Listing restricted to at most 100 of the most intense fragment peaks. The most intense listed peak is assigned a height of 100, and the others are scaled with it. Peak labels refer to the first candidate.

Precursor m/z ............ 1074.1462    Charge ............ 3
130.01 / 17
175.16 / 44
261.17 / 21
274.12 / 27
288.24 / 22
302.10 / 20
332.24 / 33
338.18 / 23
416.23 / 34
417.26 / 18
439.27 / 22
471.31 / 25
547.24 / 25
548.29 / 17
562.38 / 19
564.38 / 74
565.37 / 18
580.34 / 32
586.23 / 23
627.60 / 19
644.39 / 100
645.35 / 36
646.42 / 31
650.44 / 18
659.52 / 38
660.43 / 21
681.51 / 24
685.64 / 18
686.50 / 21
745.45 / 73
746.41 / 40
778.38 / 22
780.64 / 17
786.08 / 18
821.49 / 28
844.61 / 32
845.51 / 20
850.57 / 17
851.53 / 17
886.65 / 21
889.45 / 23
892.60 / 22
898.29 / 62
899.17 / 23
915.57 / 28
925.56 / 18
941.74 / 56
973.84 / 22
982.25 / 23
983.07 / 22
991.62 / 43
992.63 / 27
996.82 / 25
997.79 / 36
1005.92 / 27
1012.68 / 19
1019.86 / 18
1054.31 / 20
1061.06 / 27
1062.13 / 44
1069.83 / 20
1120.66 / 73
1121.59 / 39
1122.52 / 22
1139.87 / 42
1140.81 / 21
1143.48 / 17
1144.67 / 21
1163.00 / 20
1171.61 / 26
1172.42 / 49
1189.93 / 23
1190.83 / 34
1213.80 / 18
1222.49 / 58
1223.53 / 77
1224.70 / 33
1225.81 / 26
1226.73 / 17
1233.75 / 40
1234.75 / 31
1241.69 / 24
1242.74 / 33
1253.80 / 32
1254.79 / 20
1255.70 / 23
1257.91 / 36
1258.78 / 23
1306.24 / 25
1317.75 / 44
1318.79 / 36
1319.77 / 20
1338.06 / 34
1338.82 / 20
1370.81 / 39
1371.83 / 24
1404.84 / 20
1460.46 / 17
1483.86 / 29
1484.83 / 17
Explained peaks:
m/z 564.38: y4
m/z 1120.66: y9
m/z 898.29: y15++
m/z 1222.49: y21++
m/z 941.74: y16++
m/z 175.16: y1
m/z 991.62: y8
m/z 1233.75: y10
m/z 1121.59: y9 isotope
m/z 1370.81: y11
m/z 1257.91: y22++
m/z 416.23: b4
m/z 1338.06: y23++
m/z 1234.75: y10 isotope
m/z 1483.86: y12
m/z 821.49: y6
m/z 1005.92: y17++
m/z 992.63: y8 isotope
m/z 1171.61: y20++
m/z 547.24: b5
m/z 1371.83: y11 isotope
m/z 338.18: y2
m/z 1255.70: b23-H2O++
m/z 778.38: b7
m/z 1069.83: y18++
m/z 302.10: b2
m/z 565.37: y4 isotope
m/z 1460.46: y26++
m/z 1143.48: y19++
m/z 1484.83: y12 isotope
Rank 1: DWGGMC(+57.02)ATGM(+15.99)QQSPVDLHIEGLQEPEYR
Conf.: near certain
Other candidates: none found
Error: +3.4 ppm
Explained intensity: 35%
Bonds covered: 20 of 27
Protein: Alpha-carbonic anhydrase domain-containing protein (TGME49_297070, S8FBC4)
Protein positions: 129-156
Species: Toxoplasma gondii
Precursor neutral mass: 3219.417 Da

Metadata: The sample comes from Toxoplasma gondii. Digestion of the proteins employed trypsin. Spectra from Orbitrap Eclipse. Fragment tolerance: 0.5 m/z.